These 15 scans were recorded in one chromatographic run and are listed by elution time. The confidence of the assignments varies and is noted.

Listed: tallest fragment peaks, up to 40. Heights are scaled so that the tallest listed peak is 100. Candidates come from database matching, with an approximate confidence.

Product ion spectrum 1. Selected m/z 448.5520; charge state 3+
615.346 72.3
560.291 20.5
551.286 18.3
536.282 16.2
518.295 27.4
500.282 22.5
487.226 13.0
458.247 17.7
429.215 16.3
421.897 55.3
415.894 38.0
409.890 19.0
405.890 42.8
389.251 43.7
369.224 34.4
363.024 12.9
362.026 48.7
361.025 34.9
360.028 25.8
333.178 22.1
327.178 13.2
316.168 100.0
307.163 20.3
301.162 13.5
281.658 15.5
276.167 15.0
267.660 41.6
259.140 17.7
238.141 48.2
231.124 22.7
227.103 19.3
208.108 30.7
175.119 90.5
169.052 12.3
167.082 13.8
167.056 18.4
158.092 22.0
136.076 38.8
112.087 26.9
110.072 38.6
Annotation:
175.119 y1
276.167 y2
389.251 y3
518.295 y4
615.346 y5
238.141 b3++
281.658 b4++
158.092 y1-NH3
259.140 y2-NH3
500.282 y4-H2O
301.162 b2-H2O
458.247 b3-NH3
316.168 b5-H3PO4++
429.215 b7-H3PO4++
536.282 b9-H3PO4++
415.894 prec-H3PO4+++
227.103 internal-PE
112.087 R-NH3 immonium
Matches: {"(itraq4)-SSRSS(ph)PELTR": 0.90, "(itraq4)-SSRS(ph)SPELTR": 0.05}
The site of the modification is ambiguous.
Cleavages seen: 7 of 9; From protein: Serine/arginine repetitive matrix protein 2 (Srrm2, Q8BTI8); Organism: Mus musculus; Precursor neutral mass: 1342.634 Da

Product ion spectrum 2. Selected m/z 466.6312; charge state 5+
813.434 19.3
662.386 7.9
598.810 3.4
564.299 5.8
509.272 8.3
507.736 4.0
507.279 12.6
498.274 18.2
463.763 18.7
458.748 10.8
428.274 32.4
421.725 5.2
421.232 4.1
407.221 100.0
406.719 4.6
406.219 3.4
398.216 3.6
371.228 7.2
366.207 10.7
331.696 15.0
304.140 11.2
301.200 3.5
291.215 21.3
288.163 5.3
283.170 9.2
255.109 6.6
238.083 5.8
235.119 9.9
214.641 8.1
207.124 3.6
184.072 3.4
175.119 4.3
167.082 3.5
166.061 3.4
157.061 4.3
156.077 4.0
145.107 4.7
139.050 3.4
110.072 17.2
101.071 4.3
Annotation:
291.215 y1
428.274 y2
214.641 y2++
283.170 y3++
662.386 y4
331.696 y4++
507.736 y7++
813.434 b6
407.221 b6++
463.763 b7++
507.279 b8++
564.299 b9++
366.207 y5-H3PO4++
458.748 y7-H3PO4++
509.272 y8-H3PO4++
398.216 b6-H2O++
498.274 b8-H2O++
598.810 b10-H2O++
207.124 internal-PH-CO
235.119 internal-PH
101.071 Q immonium
110.072 H immonium
Matches: {"(itraq4)-VRPNSDLSNSTGQS(ph)PHHK(itraq4)": 0.98}
Cleavages seen: 9 of 17; From protein: MAP/microtubule affinity-regulating kinase 3 (Mark3, Q03141); Organism: Mus musculus; Precursor neutral mass: 2328.120 Da

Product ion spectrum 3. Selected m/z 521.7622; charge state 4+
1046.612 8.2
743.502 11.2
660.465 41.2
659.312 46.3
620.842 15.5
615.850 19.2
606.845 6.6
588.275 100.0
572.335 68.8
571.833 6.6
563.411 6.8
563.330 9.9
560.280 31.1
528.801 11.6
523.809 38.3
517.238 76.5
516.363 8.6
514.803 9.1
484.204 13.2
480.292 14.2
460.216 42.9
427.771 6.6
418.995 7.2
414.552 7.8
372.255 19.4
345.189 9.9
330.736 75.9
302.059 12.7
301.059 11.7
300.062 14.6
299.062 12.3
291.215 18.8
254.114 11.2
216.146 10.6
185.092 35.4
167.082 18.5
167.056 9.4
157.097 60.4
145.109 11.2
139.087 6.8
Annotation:
291.215 y1
563.411 y2
660.465 y3
330.736 y3++
414.552 y8+++
216.146 b1
345.189 b2
460.216 b3
517.238 b4
588.275 b5
659.312 b6
743.502 y4-H3PO4
372.255 y4-H3PO4++
480.292 y6-H3PO4++
1046.612 y7-H3PO4
523.809 y7-H3PO4++
572.335 y8-H3PO4++
615.850 y9-H3PO4++
560.280 a5
157.097 internal-PS-CO
167.082 internal-PS-H2O
185.092 internal-PS
145.109 whole tag
Matches: {"(itraq4)-AEDGAAPSPSSET(ph)PK(itraq4)K(itraq4)": 0.98}
Cleavages seen: 10 of 15; From protein: Myristoylated alanine-rich C-kinase substrate (Marcks, P26645); Organism: Mus musculus; Precursor neutral mass: 2083.020 Da

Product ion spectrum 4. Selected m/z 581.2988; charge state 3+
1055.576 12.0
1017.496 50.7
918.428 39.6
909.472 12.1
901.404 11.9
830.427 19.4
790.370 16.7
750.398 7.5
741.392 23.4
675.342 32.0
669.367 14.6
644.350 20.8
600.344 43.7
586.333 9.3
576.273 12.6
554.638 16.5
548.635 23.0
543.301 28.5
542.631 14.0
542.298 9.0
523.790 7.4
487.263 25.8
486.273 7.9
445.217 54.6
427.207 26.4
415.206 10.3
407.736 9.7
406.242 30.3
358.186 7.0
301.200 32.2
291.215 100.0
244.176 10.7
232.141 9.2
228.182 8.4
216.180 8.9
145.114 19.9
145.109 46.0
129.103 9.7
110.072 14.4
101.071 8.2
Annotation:
291.215 y1
406.242 y2
543.301 y3
644.350 y4
830.427 y5
600.344 y7++
232.141 b1
358.186 b3-H2O
445.217 b4-H3PO4
407.736 b6-H3PO4++
548.635 prec-H3PO4+++
909.472 internal-PK(itraq4)WTHD
110.072 H immonium
145.109 whole tag
Matches: {"(itraq4)-SGSS(ph)PK(itraq4)WTHDK(itraq4)": 0.60, "(itraq4)-SGS(ph)SPK(itraq4)WTHDK(itraq4)": 0.25}
The site of the modification is ambiguous.
From protein: Bcl-2-associated transcription factor 1 (Bclaf1, Q8K019); Organism: Mus musculus; Precursor neutral mass: 1740.875 Da

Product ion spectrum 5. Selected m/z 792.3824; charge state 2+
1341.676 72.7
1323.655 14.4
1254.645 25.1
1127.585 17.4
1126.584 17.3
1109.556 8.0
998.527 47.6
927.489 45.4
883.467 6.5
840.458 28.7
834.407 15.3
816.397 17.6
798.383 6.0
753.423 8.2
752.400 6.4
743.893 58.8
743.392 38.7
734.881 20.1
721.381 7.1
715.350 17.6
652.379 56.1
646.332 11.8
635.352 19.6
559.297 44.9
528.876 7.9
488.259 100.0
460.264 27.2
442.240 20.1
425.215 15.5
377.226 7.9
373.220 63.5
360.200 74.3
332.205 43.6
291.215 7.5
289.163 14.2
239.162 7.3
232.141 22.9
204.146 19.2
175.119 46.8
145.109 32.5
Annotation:
175.119 y1
373.220 y3
232.141 b1
289.163 b2
360.200 b3
488.259 b4
559.297 b5
646.332 b6
834.407 b8
442.240 y4-H3PO4
652.379 y6-H3PO4
753.423 y7-H3PO4
840.458 y8-H3PO4
927.489 y9-H3PO4
998.527 y10-H3PO4
1126.584 y11-H3PO4
1254.645 y13-H3PO4
715.350 b7-H2O
816.397 b8-H2O
204.146 a1
332.205 a3
460.264 a4
743.392 prec-H3PO4++
145.109 whole tag
743.893 prec-H3PO4++ 13C
1127.585 y11-H3PO4 13C
Matches: {"(itraq4)-SGAQASSTPLS(ph)PTR": 0.98}
Cleavages seen: 9 of 13; From protein: Prelamin-A/C (Lmna, P48678); Organism: Mus musculus; Precursor neutral mass: 1582.750 Da

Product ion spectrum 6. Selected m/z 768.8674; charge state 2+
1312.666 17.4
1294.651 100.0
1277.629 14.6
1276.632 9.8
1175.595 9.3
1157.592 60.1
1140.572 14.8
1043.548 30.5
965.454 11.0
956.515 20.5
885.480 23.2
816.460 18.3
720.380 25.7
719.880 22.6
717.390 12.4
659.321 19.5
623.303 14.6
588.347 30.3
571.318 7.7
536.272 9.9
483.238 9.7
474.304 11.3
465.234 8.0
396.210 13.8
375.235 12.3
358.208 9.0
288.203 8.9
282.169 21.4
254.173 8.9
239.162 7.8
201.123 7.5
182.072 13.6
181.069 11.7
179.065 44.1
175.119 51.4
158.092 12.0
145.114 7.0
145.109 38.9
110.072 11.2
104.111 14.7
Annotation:
175.119 y1
288.203 y2
375.235 y3
474.304 y4
588.347 y5
717.390 y6
816.460 y7
282.169 b1
396.210 b2
158.092 y1-NH3
358.208 y3-NH3
571.318 y5-NH3
885.480 y8-H3PO4
956.515 y9-H3PO4
1043.548 y10-H3PO4
1157.592 y11-H3PO4
465.234 b3-H2O
536.272 b4-H2O
623.303 b5-H3PO4
965.454 b8-H3PO4
254.173 a1
719.880 prec-H3PO4++
201.123 internal-SL
110.072 H immonium
145.109 whole tag
720.380 prec-H3PO4++ 13C
Matches: {"(itraq4)-HNSAS(ph)VENVSLR": 0.99}
Cleavages seen: 9 of 11; From protein: Insulin receptor substrate 2 (Irs2, P81122); Organism: Mus musculus; Precursor neutral mass: 1535.720 Da

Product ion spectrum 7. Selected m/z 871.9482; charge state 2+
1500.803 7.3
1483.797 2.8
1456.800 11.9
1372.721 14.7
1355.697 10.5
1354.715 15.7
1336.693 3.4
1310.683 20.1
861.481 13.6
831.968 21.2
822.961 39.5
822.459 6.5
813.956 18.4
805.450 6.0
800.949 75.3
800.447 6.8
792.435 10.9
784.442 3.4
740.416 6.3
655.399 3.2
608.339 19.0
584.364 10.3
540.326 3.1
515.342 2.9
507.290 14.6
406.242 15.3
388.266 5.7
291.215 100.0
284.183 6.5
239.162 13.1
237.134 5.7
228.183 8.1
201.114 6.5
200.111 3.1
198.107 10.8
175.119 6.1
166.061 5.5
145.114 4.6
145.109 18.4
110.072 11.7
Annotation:
291.215 y1
406.242 y2
507.290 y3
608.339 y4
861.481 y7
515.342 b3
584.364 b4-H3PO4
655.399 b5-H3PO4
784.442 b6-H3PO4
1354.715 b12-H3PO4
822.961 prec-H3PO4++
145.109 whole tag
Matches: {"(itraq4)-RLTS(ph)AEGPVTTDK(itraq4)": 0.98}
Cleavages seen: 6 of 12; From protein: Rho family-interacting cell polarization regulator 2 (Ripor2, Q80U16); Organism: Mus musculus; Precursor neutral mass: 1741.882 Da

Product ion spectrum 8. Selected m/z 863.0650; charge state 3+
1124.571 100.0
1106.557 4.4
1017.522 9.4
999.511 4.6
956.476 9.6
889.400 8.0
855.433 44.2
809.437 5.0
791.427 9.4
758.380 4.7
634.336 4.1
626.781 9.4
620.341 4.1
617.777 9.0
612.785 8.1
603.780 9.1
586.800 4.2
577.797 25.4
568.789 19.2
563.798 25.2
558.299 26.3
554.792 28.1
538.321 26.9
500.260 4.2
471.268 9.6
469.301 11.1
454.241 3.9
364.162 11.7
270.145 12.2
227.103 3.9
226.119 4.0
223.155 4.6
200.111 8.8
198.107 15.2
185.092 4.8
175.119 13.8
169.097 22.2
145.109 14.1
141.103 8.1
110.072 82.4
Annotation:
175.119 y1
471.268 y4
558.299 y5
758.380 y7
855.433 y8
956.476 y9
1124.571 y11
469.301 b3
454.241 y4-NH3
1106.557 y11-H2O
538.321 b4-H3PO4
889.400 b7-H3PO4
626.781 b10-H3PO4++
141.103 internal-PA-CO
169.097 internal-PA
185.092 internal-PS
227.103 internal-PE
270.145 internal-PAT
364.162 internal-PEH
110.072 H immonium
145.109 whole tag
Matches: {"(itraq4)-RPAS(ph)PSS(ph)PEHLPATPAESPAQR": 0.65, "(itraq4)-RPAS(ph)PS(ph)SPEHLPATPAESPAQR": 0.25, "(itraq4)-RPASPS(ph)S(ph)PEHLPATPAESPAQR": 0.10}
The site of the modification is ambiguous.
From protein: Sin3 histone deacetylase corepressor complex component SDS3 (Suds3, Q8BR65); Organism: Mus musculus; Precursor neutral mass: 2586.173 Da

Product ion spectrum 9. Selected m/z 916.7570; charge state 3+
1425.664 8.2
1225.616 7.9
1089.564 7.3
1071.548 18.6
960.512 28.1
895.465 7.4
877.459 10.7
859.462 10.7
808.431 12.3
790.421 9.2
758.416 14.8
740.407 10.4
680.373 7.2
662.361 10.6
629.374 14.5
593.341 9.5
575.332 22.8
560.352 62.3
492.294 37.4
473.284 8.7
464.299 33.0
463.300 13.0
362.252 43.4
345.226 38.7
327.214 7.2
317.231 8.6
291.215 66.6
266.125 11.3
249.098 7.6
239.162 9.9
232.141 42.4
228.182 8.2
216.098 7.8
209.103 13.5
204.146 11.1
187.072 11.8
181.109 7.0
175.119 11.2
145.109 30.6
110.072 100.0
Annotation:
291.215 y1
362.252 y2
463.300 y3
560.352 y4
232.141 b1
345.226 b2
492.294 b3
593.341 b4
680.373 b5
808.431 b6
895.465 b7
1425.664 b13
629.374 y5-H3PO4
758.416 y6-H3PO4
859.462 y7-H3PO4
960.512 y8-H3PO4
327.214 b2-H2O
575.332 b4-H2O
662.361 b5-H2O
790.421 b6-H2O
877.459 b7-H2O
204.146 a1
317.231 a2
464.299 a3
181.109 internal-AH-CO
187.072 internal-GE
209.103 internal-AH
216.098 internal-SQ
266.125 internal-HQ
110.072 H immonium
145.109 whole tag
Matches: {"(itraq4)-SLFTSQSSGEGEAHQTTES(ph)PTAK(itraq4)": 0.98}
Cleavages seen: 12 of 22; From protein: Inactive tyrosine-protein kinase PEAK1 (Peak1, Q69Z38); Organism: Mus musculus; Precursor neutral mass: 2747.249 Da

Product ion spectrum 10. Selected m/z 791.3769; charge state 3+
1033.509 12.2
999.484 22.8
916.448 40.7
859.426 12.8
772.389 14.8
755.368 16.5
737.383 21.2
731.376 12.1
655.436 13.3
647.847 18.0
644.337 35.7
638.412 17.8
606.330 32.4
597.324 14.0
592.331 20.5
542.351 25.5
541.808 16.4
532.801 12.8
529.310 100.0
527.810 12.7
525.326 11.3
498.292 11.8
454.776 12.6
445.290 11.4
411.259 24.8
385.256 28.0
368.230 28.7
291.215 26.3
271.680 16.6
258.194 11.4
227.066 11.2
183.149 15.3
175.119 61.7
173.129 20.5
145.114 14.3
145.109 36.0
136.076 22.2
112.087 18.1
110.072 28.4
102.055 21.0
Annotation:
175.119 y1
385.256 y3
529.310 y5
644.337 y6
772.389 y7
859.426 y8
916.448 y9
258.194 b1
542.351 b3
271.680 b3++
655.436 b4
368.230 y3-NH3
755.368 y7-NH3
999.484 y10-CH4SO
525.326 b3-NH3
638.412 b4-NH3
411.259 b6-H3PO4++
454.776 b7-H3PO4++
498.292 b8-H3PO4++
541.808 b9-H3PO4++
606.330 b10-H3PO4++
102.055 E immonium
112.087 R-NH3 immonium
145.109 whole tag
Matches: {"(itraq4)-LQRLPS(ph)SSSEM(ox)GSQDGSPLR": 0.85, "(itraq4)-LQRLPSS(ph)SSEM(ox)GSQDGSPLR": 0.10}
The site of the modification is ambiguous.
Cleavages seen: 10 of 19; From protein: Glutathione hydrolase 7 (Ggt7, Q99JP7); Organism: Mus musculus; Precursor neutral mass: 2371.109 Da

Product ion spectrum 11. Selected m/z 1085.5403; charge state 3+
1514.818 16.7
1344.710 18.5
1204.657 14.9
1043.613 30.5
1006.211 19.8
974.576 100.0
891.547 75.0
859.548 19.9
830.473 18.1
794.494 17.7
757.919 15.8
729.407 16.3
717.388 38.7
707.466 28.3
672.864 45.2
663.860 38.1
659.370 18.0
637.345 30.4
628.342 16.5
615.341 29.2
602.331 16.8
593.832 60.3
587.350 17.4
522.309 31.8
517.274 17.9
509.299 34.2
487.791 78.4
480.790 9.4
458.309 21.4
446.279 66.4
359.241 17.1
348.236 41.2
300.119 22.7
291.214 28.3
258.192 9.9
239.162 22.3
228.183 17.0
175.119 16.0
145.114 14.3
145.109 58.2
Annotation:
291.214 y1
348.236 y2
707.466 y4
794.494 y5
891.547 y6
446.279 y6++
258.192 b1
359.241 b2
458.309 b3
587.350 b4
859.548 b5
974.576 b6
487.791 b6++
593.832 b8++
637.345 b9++
1344.710 b10
672.864 b10++
729.407 b11++
1514.818 b12
757.919 b12++
480.790 y7-H3PO4++
628.342 b9-H2O++
663.860 b10-H2O++
300.119 internal-PDS
517.274 internal-EK(itraq4)D
145.109 whole tag
Matches: {"(itraq4)-ITVEK(itraq4)DPDSALGIS(ph)DGETS(ph)PSSK(itraq4)GK(itraq4)": 0.55, "(itraq4)-ITVEK(itraq4)DPDSALGISDGET(ph)S(ph)PSSK(itraq4)GK(itraq4)": 0.40}
The site of the modification is ambiguous.
From protein: Cordon-bleu protein-like 1 (Cobll1, Q3UMF0); Organism: Mus musculus; Precursor neutral mass: 3253.599 Da

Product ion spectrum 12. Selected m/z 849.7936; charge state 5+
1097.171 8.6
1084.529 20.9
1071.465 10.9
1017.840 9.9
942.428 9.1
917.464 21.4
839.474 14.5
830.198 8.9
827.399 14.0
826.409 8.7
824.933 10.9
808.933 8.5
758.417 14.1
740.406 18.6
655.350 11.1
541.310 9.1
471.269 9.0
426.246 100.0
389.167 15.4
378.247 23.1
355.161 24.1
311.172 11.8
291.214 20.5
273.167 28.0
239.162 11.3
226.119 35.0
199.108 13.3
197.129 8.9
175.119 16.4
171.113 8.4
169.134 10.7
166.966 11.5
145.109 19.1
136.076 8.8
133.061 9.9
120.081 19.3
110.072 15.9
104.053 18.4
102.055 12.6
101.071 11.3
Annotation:
291.214 y1
378.247 y2
541.310 y3
655.350 y4
827.399 y6
942.428 y7
1071.465 y8
273.167 b3-H2O++
826.409 b12-H3PO4++
1084.529 b17-H3PO4++
830.198 prec-H3PO4^5
311.172 internal-PVN
355.161 internal-PQE
101.071 Q immonium
102.055 E immonium
104.053 M immonium
136.076 Y immonium
145.109 whole tag
Matches: {"(itraq4)-RYVSS(ph)DGTEK(itraq4)EEVTMQGMPQEPVNIEDGDNYSK(itraq4)": 0.35, "(itraq4)-RYVS(ph)SDGTEK(itraq4)EEVTMQGMPQEPVNIEDGDNYSK(itraq4)": 0.25, "(itraq4)-RYVSSDGT(ph)EK(itraq4)EEVTMQGMPQEPVNIEDGDNYSK(itraq4)": 0.25, "something unlisted": 0.15}
The site of the modification is ambiguous.
From protein: Ankyrin-2 (Ank2, Q8C8R3); Organism: Mus musculus; Precursor neutral mass: 4243.932 Da

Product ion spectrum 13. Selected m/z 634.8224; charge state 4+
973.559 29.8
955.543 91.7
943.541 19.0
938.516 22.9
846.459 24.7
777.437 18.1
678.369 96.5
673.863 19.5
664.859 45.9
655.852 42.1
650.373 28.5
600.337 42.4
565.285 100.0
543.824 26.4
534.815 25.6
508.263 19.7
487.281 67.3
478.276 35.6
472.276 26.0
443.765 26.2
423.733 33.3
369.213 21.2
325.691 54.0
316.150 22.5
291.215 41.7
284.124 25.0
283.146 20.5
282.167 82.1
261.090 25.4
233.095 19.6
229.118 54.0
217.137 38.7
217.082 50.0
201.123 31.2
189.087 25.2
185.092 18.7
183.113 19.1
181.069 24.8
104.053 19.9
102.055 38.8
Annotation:
291.215 y1
282.167 b1
508.263 b3
565.285 b4
283.146 b4++
678.369 b5
777.437 b6
443.765 y6-H3PO4++
973.559 y7-H3PO4
487.281 y7-H3PO4++
543.824 y8-H3PO4++
673.863 y10-H3PO4++
846.459 b7-H2O
423.733 b7-H2O++
650.373 a5
183.113 internal-LS-H2O
189.087 internal-SE-CO
201.123 internal-LS
217.082 internal-SE
229.118 internal-EV
233.095 internal-EM-CO
261.090 internal-EM
284.124 internal-PEG
316.150 internal-VSE
102.055 E immonium
104.053 M immonium
Matches: {"(itraq4)-HPEGIVSEVEMLSS(ph)QERIK(itraq4)": 0.90, "(itraq4)-HPEGIVSEVEMLS(ph)SQERIK(itraq4)": 0.10}
The site of the modification is ambiguous.
Cleavages seen: 6 of 18; From protein: A-kinase anchor protein 12 (Akap12, Q9WTQ5); Organism: Mus musculus; Precursor neutral mass: 2535.260 Da

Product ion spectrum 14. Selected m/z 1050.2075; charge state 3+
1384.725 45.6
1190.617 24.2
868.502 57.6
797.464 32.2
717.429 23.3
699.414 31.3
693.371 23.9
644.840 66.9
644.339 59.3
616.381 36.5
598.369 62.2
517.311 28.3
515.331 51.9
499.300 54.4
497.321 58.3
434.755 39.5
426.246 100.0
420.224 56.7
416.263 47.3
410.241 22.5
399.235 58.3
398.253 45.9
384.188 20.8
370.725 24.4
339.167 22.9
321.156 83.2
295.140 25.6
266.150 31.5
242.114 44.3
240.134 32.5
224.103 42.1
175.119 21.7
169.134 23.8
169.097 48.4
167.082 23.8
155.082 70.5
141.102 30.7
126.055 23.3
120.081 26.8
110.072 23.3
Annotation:
175.119 y1
426.246 y4
416.263 b3
517.311 b4
616.381 b5
717.429 b6
1190.617 y11-H3PO4
644.339 y12-H3PO4++
1384.725 y13-H3PO4
398.253 b3-H2O
499.300 b4-H2O
598.369 b5-H2O
699.414 b6-H2O
224.103 internal-GPS-H2O
242.114 internal-GPS
339.167 internal-PGPS
644.840 y12-H3PO4++ 13C
Matches: {"(itraq4)-AVTTVTQSTPVPGPSVPPPEELQVS(ph)PGPR": 0.90}
Cleavages seen: 6 of 28; From protein: Host cell factor 1 (Hcfc1, Q61191); Organism: Mus musculus; Precursor neutral mass: 3147.601 Da

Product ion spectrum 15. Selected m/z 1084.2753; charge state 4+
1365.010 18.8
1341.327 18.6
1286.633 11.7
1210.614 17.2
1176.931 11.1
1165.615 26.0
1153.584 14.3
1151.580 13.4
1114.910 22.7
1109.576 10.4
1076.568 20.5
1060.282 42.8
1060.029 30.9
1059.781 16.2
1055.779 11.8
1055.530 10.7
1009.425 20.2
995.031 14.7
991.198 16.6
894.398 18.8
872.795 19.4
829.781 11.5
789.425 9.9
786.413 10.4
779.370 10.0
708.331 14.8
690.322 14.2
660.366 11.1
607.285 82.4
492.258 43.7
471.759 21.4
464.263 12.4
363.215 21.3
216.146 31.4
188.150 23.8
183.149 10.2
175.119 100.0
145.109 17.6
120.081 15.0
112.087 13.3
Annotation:
175.119 y1
660.366 y6
216.146 b1
363.215 b2
492.258 b3
607.285 b4
708.331 b5
779.370 b6
894.398 b7
1009.425 b8
786.413 y8-H3PO4
471.759 y9-H3PO4++
789.425 y15-H3PO4++
995.031 y20-H3PO4++
1165.615 y23-H3PO4++
690.322 b5-H2O
188.150 a1
464.263 a3
1059.781 prec-H3PO4++++
112.087 R-NH3 immonium
120.081 F immonium
145.109 whole tag
1060.029 prec-H3PO4++++ 13C
1060.282 prec-H3PO4++++ 13C2
Matches: {"(itraq4)-AFEDTADDAGELIEERPPFPAATAPLAQPERGS(ph)LGSLDR": 0.85, "(itraq4)-AFEDTADDAGELIEERPPFPAATAPLAQPERGSLGS(ph)LDR": 0.05}
The site of the modification is ambiguous.
Cleavages seen: 10 of 38; From protein: Splicing regulator ARVCF (Arvcf, P98203); Organism: Mus musculus; Precursor neutral mass: 4333.072 Da

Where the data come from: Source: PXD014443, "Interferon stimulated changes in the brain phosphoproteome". Sampled organism(s): Mus musculus. Experimental condition: material: primary astrocytes; extract: singly phosphorylated peptides; fraction: 2. Peptides were generated by digestion with trypsin. MS used: Q Exactive.